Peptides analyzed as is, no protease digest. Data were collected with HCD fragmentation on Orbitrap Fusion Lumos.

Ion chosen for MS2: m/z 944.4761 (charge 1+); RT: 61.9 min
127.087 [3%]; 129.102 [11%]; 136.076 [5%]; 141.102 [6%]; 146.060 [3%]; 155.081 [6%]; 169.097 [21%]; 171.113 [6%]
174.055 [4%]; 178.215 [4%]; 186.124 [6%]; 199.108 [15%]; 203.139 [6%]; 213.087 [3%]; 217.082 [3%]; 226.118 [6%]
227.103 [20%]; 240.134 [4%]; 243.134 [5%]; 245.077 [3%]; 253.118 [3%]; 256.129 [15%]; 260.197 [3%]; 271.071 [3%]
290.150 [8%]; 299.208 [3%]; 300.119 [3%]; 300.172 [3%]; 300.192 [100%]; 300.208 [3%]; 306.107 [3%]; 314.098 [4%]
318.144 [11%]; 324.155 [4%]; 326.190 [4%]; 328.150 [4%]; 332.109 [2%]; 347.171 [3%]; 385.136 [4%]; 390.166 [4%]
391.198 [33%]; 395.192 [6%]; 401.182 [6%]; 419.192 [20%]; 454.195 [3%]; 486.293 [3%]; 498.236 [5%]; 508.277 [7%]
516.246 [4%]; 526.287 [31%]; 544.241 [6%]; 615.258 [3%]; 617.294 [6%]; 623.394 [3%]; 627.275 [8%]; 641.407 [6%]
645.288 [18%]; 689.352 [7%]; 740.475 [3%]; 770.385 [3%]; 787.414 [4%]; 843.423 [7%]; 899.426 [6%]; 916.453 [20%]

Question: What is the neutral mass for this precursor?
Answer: Computed: 943.469 Da. Method: (m/z − 1.00728) × 1.

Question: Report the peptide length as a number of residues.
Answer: The peptide is 9 residues long.

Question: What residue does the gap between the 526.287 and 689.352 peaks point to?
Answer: The distance between the peaks is 163.065, which fits the residue mass of tyrosine (Y), 163.063.

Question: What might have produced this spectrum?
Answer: TPGYPEPAL, firm

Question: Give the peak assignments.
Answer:
PG-CO internal: 127.09
imm. Y: 136.08
PA-CO internal: 141.10
PG internal: 155.08
PA internal: 169.10
a2: 171.11
b2: 199.11
y2: 203.14
PE internal: 227.10
b3: 256.13
y3: 300.19
PGY internal: 318.14
PEP internal: 324.16
YPE internal: 390.17
a4: 391.20
PEPA internal: 395.19
b4-H2O: 401.18
b4: 419.19
b5-H2O: 498.24
y5-H2O: 508.28
b5: 516.25
y5: 526.29
PGYPE internal: 544.24
a6: 617.29
b6-H2O: 627.28
b6: 645.29
y6: 689.35
y8: 843.42

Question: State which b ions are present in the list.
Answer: b2, b3, b4, b5 and b6.

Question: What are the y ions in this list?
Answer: y2, y3, y5, y6 and y8.